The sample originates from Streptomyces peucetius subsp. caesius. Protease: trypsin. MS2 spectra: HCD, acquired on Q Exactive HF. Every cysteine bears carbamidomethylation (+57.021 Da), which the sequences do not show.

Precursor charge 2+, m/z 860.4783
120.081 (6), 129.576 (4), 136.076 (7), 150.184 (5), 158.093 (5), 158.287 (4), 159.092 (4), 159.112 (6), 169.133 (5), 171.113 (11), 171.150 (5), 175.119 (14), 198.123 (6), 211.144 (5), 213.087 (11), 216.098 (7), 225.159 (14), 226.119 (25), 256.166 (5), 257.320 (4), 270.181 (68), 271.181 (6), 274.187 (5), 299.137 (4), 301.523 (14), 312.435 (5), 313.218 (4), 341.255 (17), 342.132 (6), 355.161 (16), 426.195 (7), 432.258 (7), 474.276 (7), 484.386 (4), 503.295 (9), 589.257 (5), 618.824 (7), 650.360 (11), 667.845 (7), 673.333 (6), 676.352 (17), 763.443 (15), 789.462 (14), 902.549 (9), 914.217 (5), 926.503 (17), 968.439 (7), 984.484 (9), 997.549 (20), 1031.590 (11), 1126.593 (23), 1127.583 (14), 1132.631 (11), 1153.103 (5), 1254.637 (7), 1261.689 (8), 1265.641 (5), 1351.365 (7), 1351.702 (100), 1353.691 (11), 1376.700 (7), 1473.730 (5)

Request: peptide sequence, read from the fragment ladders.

Precursor at m/z 860.4783 and 2+, hence neutral mass 1718.942 Da.

Beginning at water plus a proton (19.018), read the y ions from the C-terminus:
y1 175.119: +156.101 = R
y2 274.187: +99.068 = V
y4 432.258: +158.071 = a gap, perhaps A + S, or G + T
y5 503.295: +71.037 = A
y6 650.360: +147.065 = F
y7 763.443: +113.083 = L/I
y8 926.503: +163.060 = Y
y9 997.549: +71.046 = A
y10 1126.593: +129.044 = E
y11 1254.637: +128.044 = Q
y12 1351.702: +97.065 = P
From: last y ion; to: whole peptide (MH+); difference: 368.25 = an unresolved gap

b ions: N-terminus first, starting mass one proton (1.007):
b2 171.113: +170.106 = a gap, perhaps A + V, or G + L/I
b3 270.181: +99.068 = V

The complement of y 1351.702 lies 99.07 from b 270.181: V

Partial sequence: (170.106 Da)VVPQEAYLFA(158.071 Da)VR. Any L could be I.

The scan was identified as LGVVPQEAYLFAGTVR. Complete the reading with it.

LG accounts for the 170.106 gap (calc. 170.106).
GT accounts for the 158.071 gap (calc. 158.069).
Calculated mass 1718.936 Da; observed 1718.942 Da.

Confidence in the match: near certain
Fragment matches:
immonium F 120.08
immonium Y 136.08
y_1-NH3 158.09
b_2 171.11
y_1 175.12
internal PQ-CO 198.12
internal PQ 226.12
internal GVV 256.17
b_3 270.18
y_2 274.19
internal PQE 355.16
y_4 432.26
y_5 503.30
y_11-H2O²⁺ 618.82
y_6 650.36
y_12-NH3²⁺ 667.85
y_12²⁺ 676.35
y_7 763.44
y_8 926.50
y_9 997.55
y_10 1126.59
y_11 1254.64
y_12 1351.70